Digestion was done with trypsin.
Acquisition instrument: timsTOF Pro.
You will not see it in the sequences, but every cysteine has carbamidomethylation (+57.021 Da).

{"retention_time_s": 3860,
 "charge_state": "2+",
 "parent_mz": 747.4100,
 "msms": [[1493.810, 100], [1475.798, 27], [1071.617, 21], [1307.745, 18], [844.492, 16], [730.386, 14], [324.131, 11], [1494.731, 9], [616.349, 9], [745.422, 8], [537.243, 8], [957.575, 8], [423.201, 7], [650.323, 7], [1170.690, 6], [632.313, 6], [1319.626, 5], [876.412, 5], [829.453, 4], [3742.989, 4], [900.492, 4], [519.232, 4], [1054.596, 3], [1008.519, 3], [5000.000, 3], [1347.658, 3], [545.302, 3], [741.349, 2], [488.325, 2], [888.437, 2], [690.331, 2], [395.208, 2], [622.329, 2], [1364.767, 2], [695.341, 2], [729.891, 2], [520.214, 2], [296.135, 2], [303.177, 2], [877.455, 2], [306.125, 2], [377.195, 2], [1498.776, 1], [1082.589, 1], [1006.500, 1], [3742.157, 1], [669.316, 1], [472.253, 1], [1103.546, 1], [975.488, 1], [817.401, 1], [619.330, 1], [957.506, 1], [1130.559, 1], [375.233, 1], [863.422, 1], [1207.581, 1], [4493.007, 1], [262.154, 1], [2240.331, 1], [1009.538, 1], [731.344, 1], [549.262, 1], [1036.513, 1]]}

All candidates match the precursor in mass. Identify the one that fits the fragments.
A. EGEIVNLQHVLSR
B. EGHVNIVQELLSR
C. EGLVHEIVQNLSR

Answer: B
Matched fragment ions of the b and y series: 4 for A, 16 for B and 4 for C.

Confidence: 99%
Interpreted peaks:
262.154	y2
296.135	a3
324.131	b3
375.233	y3
423.201	b4
488.325	y4
519.232	b5-H2O
520.214	b5-NH3
537.243	b5
622.329	a6
632.313	b6-H2O
650.323	b6
745.422	y6
844.492	y7
877.455	b8
957.575	y8
1006.500	b9
1054.596	y9-NH3
1071.617	y9
1170.690	y10
1307.745	y11
1364.767	y12
1493.810	p
Probable co-eluting peptide: FPFQVWSSGFHR, charge 2, m/z 747.87; its peaks: b5 619.330, y6 690.331, y7 876.412, y8 975.488, y9 1103.546, y11 1347.658